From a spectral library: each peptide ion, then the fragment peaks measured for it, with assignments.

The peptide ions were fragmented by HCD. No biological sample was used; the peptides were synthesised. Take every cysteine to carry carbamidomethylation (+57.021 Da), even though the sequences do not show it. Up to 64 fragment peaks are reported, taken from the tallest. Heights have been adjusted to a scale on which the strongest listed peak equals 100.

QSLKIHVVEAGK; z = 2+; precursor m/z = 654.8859
110.07 8 immonium H
120.08 3
129.10 100 y1-H2O
130.09 6 y1-NH3
147.11 9 y1
171.08 3
175.12 3
186.12 5 y2-H2O
188.10 3 a2
198.09 6 b2-H2O
204.13 16 y2
209.10 4
209.14 3 internal HV-CO
216.10 5 b2
237.13 6 internal HV
240.13 6
242.15 2
242.19 4 internal LK
251.15 5 internal IH
275.17 16 y3
293.16 2
311.17 6 b3-H2O
328.19 2
329.18 3 b3
336.20 4 internal HVV
338.15 2
350.22 7 internal IHV
352.16 2
357.18 5 internal VEAG
380.75 4
386.20 6 y4-H2O
394.74 4 b7-H2O++
404.21 9 y4
423.20 2
439.27 4 b4-H2O
456.24 2
465.25 5 internal HVVE
503.28 12 y5
534.34 4
535.33 4
536.28 4
538.23 2
552.35 3 b5-H2O
553.33 5 b5-NH3
565.31 4
578.33 2
593.31 7
602.35 7 y6
636.34 3
645.88 4 precursor-H2O++
646.38 6 precursor-NH3++
662.40 3
664.34 5
690.39 5 b6-NH3
739.41 13 y7
761.47 4
788.47 3 b7-H2O
789.47 4
793.39 5
852.50 7 y8
853.49 3
864.43 3
980.59 3 y9
1050.49 3
Certainty: confident, 99%